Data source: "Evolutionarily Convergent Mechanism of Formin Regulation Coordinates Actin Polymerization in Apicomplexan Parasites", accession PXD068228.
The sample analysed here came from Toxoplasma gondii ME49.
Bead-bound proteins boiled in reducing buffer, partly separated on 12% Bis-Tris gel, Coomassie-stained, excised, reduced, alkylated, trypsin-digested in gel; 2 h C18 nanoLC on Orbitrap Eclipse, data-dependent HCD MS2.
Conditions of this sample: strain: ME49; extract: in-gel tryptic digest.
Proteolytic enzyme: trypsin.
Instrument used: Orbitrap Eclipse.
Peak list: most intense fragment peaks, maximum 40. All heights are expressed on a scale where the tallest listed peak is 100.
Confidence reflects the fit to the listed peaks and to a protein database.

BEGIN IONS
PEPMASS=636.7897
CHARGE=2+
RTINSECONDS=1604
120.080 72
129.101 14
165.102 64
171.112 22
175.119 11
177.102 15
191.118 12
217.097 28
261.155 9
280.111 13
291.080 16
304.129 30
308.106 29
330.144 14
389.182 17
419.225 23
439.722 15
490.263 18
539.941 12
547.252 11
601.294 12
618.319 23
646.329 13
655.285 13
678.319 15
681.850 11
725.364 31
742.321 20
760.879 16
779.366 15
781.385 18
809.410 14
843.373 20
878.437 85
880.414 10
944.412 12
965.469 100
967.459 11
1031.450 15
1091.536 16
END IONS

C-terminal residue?
K = lysine.

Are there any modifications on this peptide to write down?
Yes, it is modified: carbamidomethylation on C2.

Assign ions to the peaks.
261.155	y2
419.225	y4
490.263	y5
618.319	y6
781.385	y7
878.437	y8
439.722	y8++
965.469	y9
308.106	b2
129.101	y1-H2O
601.294	y6-NH3
280.111	a2
389.182	internal PYQ
547.252	internal PYQAS
120.080	imm(F)

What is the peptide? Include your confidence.
FC[Carbamidomethyl]SPYQASANK
Confidence: 99%
Other candidates: n/a

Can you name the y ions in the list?
y2, y4, y5, y6, y7, y8 and y9.

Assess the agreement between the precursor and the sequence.
Compared with the calculated m/z (636.7875), the error amounts to +3.4 ppm.

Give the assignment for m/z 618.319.
The peak at m/z 618.319 is the ion y6, which here means the last 6 residues (QASANK), charge 1+.

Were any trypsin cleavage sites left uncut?
None present.